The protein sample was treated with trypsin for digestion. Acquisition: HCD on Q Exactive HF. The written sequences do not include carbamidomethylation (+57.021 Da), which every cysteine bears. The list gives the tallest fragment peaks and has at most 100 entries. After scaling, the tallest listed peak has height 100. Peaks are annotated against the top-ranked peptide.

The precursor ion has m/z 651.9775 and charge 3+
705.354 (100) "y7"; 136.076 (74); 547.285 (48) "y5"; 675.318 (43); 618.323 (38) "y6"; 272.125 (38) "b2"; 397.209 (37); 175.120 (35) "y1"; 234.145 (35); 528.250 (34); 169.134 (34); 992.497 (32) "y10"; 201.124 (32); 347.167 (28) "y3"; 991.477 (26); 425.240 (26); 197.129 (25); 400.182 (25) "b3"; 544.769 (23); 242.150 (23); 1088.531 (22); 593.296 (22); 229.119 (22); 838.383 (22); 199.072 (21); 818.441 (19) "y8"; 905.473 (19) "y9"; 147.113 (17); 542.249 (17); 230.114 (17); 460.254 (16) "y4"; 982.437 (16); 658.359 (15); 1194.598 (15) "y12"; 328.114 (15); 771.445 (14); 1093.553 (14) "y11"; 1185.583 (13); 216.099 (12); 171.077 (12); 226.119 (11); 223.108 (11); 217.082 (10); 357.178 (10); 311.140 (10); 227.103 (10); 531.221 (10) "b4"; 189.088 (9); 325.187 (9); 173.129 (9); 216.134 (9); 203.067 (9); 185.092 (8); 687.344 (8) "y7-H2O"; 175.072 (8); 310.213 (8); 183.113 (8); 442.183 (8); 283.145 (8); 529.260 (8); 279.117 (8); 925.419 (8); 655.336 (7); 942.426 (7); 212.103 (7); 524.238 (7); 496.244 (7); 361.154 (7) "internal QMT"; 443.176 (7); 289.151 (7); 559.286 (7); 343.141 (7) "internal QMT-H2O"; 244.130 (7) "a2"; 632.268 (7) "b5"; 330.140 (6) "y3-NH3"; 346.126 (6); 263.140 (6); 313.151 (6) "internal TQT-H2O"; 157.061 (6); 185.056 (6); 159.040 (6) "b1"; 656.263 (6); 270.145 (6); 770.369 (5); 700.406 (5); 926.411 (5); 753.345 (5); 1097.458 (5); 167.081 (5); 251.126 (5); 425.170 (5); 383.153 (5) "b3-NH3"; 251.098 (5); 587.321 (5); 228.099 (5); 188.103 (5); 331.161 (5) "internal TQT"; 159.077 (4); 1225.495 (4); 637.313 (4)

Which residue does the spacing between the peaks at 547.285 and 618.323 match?
The gap comes to 71.038. The residue that fits is alanine (A), residue mass 71.037.

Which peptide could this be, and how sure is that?
  (carb)-DIQMTQTTSSLSASLGDR, 85%
  other, 15%

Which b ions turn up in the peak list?
b1, b2, b3, b4 and b5.

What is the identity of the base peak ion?
Identity of m/z 705.354: y7 - the last 7 residues (SASLGDR), charge 1+.

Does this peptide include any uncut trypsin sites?
No missed cleavages.